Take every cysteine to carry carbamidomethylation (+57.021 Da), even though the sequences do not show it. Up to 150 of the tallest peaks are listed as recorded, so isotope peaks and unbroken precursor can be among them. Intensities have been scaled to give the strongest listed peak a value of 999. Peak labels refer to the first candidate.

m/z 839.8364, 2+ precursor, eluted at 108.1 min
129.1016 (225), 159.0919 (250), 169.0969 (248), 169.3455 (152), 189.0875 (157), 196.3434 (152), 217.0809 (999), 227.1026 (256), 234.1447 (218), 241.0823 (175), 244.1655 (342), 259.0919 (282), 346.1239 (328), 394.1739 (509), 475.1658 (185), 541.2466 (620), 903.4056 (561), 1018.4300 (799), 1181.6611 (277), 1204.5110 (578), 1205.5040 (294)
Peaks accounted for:
y2 234.1447
y3 394.1739
y4 541.2466
y7 903.4056
y8 1018.4300
y9 1204.5110
b2 217.0809
b3 346.1239
b4 475.1658
y1-H2O 129.1016
a2 189.0875
internal EE-H2O 241.0823
internal EE 259.0919
W immonium 159.0919
y9 iso1 1205.5040
Call: TDEEWDSFQFCSK, probability 99%
PTMs: only the fixed ones
Molecular formula: C73H99N17O27S
Matched intensity: 81%
Bond coverage: 8 of 12
Source protein: Proteasome activator complex subunit 4 (C14C10.5, Q17971)
Position in protein: 1312-1324
Observed mass: 1677.658 Da

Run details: The material is from Caenorhabditis elegans. The sample: material: whole animals, neuronal proteins labelled by TurboID; genotype: pkc-1(nj3) loss of function; pan-neuronal TurboID; time: young adult; extract: streptavidin-enriched proteins, total peptides. Protease used: trypsin. The measurements used Q Exactive HF as the mass spectrometer and HCD for fragmentation.